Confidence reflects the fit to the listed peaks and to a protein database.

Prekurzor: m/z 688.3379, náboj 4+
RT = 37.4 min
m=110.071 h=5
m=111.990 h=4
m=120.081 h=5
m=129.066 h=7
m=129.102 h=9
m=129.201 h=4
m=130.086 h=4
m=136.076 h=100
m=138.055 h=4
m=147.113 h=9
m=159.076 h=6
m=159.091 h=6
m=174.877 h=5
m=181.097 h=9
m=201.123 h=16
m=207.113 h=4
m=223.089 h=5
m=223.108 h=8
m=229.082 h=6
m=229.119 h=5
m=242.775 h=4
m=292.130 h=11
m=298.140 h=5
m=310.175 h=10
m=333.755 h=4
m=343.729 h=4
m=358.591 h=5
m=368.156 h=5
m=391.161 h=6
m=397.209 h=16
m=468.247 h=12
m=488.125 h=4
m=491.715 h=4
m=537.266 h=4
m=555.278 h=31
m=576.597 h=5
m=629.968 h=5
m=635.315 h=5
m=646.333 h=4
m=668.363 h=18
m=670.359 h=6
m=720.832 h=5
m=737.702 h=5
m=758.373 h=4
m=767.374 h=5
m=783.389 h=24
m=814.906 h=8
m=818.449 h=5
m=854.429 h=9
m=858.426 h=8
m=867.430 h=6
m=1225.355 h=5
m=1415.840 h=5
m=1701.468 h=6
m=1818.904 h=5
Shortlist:
1. GAYQNDEIKHIYTLSYADLSASYK | 99%
Modifications: none
Molecular formula: C124H184N30O41
Monoisotopic mass: 2749.3235 Da
Explained intensity: 68%
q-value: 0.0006
Matched peaks: 147.113 (y1 +K), 310.175 (y2 +Y), 397.209 (y3 +S), 468.247 (y4 +A), 555.278 (y5 +S), 668.363 (y6 +L), 783.389 (y7 +D), 854.429 (y8 +A), 129.066 (b2 +GA), 292.130 (b3 +Y), 635.315 (b11^2), 767.374 (b13^2 +YT), 867.430 (b15^2 +LS), 129.102 (y1-H2O), 130.086 (y1-NH3), 537.266 (y5-H2O), 758.373 (b13-H2O^2), 814.906 (b14-H2O^2), 858.426 (b15-H2O^2), 159.076 (internal SA), 201.123 (internal LS), 229.119 (internal DL), 110.071 (imm. H), 136.076 (imm. Y)

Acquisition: enzyme=trypsin. Instrument of acquisition: Q Exactive.